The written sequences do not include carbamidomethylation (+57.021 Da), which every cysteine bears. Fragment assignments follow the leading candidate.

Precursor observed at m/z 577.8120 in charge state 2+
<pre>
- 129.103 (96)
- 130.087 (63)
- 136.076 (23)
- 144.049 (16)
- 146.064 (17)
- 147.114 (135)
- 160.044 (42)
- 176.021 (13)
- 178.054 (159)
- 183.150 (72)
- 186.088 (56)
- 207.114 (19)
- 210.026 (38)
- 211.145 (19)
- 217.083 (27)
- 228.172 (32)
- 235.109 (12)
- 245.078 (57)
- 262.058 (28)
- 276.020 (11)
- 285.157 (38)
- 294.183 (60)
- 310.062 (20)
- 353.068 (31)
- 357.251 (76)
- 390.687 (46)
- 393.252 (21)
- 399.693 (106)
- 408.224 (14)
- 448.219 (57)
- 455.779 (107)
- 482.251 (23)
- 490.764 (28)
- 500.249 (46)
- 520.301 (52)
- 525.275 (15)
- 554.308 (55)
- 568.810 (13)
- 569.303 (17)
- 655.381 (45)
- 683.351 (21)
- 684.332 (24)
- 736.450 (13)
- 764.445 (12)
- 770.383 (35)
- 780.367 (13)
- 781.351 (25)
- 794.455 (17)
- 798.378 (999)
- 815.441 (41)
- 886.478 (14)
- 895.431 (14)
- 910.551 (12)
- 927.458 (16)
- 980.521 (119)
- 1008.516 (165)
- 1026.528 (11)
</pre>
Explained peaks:
147.114,y1
357.251,y3
655.381,y6
910.551,y8
455.779,y8^2
520.301,y9^2
245.078,b2
500.249,b4
684.332,b6
798.378,b7
399.693,b7^2
895.431,b8
448.219,b8^2
1008.516,b9
129.103,y1-18
130.087,y1-17
794.455,y7-17
780.367,b7-18
781.351,b7-17
390.687,b7-18^2
217.083,a2
770.383,a7
980.521,a9
568.810,prec-18^2
569.303,prec-17^2
183.150,int. PI-28
211.145,int. PI
Matches:
1) DEVRPSNPIK: 99%
PTMs: none | Formula: C49H83N15O17 | Error: +0.3 ppm | Matched intensity: 73% | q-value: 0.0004 | Measured neutral mass: 1153.609 Da

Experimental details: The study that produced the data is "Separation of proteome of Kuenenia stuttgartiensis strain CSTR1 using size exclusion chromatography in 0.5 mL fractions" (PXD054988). Species: Candidatus Kuenenia stuttgartensis. Conditions of this sample: run type: fraction series; strain: CSTR1; material: cell extract; extract: size exclusion fraction F4 (0.5 mL); fraction: F4. Digestion of the proteins employed trypsin. The peptide ions were fragmented by HCD; the mass spectrometer was Orbitrap Fusion.